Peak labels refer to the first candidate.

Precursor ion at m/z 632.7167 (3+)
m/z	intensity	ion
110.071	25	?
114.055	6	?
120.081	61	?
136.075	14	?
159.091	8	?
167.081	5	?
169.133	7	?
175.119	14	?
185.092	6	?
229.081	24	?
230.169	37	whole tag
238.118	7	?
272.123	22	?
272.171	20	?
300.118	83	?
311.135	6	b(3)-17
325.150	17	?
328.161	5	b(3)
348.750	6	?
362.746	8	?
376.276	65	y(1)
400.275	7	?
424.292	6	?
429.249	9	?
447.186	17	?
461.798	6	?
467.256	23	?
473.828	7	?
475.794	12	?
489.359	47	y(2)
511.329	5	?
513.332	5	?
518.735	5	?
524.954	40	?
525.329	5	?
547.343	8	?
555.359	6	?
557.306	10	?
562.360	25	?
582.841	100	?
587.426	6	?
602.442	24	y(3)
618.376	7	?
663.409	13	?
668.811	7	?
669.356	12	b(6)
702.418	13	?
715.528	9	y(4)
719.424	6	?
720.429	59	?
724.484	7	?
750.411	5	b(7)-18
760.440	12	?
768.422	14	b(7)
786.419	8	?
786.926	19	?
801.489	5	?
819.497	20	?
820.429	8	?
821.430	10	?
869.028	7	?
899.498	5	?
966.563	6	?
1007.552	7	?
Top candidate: QAQIEVVPSASALIIK[+229.1629] 0.90
Cleavages seen: 7 of 15; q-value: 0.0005; From protein: Large ribosomal subunit protein uL11 (Rpl12, P35979); Protein positions: 68-83; Observed mass: 1895.128 Da; Order taken from the database: Q1-Q3, I4-V6, P8-A12

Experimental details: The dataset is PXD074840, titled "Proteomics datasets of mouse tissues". Species sampled: Mus musculus. Sample details: strain: C57BL/6N; sex: male and female mixed in TMT set. Enzyme: trypsin. Fragmentation: HCD; instrument: Orbitrap Exploris 240.